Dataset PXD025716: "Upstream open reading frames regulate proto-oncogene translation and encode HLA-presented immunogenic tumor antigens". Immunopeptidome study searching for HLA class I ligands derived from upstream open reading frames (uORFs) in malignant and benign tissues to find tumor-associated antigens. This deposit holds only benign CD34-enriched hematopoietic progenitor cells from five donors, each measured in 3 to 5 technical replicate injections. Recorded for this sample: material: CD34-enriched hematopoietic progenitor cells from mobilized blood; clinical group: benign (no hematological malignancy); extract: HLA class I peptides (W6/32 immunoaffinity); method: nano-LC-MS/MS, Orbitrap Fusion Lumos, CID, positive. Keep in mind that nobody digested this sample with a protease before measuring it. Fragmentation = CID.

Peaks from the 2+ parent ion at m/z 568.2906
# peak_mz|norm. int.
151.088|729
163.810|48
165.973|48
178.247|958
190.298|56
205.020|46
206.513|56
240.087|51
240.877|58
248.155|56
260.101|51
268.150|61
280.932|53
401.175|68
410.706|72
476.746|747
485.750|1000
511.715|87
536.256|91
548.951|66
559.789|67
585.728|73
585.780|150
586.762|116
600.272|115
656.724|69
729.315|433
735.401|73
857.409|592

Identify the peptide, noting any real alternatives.
REDAGAEKIF
Estimated confidence: 0.99
Alternatives: none found

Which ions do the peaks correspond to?
- b3, 401.175
- b9-H2O^2, 476.746
- b9^2, 485.750
- b6, 600.272
- b7, 729.315
- y7, 735.401
- b8, 857.409

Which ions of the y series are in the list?
y7.

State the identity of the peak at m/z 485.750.
For m/z 485.750, the assignment is b9^2: the first 9 residues (REDAGAEKI), charge 2+.